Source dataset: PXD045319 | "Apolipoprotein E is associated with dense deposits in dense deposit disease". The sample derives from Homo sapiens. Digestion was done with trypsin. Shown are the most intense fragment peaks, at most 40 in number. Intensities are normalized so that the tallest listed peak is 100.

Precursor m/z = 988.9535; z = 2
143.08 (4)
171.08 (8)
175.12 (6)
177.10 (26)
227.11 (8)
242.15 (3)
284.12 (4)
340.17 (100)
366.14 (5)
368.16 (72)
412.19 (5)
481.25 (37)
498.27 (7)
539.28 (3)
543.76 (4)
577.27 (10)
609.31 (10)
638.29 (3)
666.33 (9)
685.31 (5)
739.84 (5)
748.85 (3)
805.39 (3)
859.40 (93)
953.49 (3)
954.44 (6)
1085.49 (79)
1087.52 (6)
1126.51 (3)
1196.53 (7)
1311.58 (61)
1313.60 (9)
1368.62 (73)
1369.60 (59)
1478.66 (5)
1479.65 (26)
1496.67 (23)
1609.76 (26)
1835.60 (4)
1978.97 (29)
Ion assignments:
ion	m/z
y(1) +R	175.12
y(5)	577.27
y(8) +PGQ	859.40
y(10) +PE	1085.49
y(12) +PE	1311.58
y(13) +G	1368.62
y(14) +Q	1496.67
y(14)(2+)	748.85
y(15) +L	1609.76
y(15)(2+)	805.39
b(2) +(cam)-FY	368.16
b(3) +L	481.25
b(4) +Q	609.31
b(5) +G	666.33
y(11)-H2O	1196.53
y(14)-H2O	1478.66
y(14)-NH3	1479.65
y(14)-H2O(2+)	739.84
a(1)	177.10
a(2)	340.17
internal-PE	227.11
internal-LQ	242.15
internal-GPE	284.12
internal-QGPE	412.19
First choice: (cam)-FYLQGPEPEPGQGTEDR
Confidence in the match: moderate
Precursor neutral mass: 1975.892 Da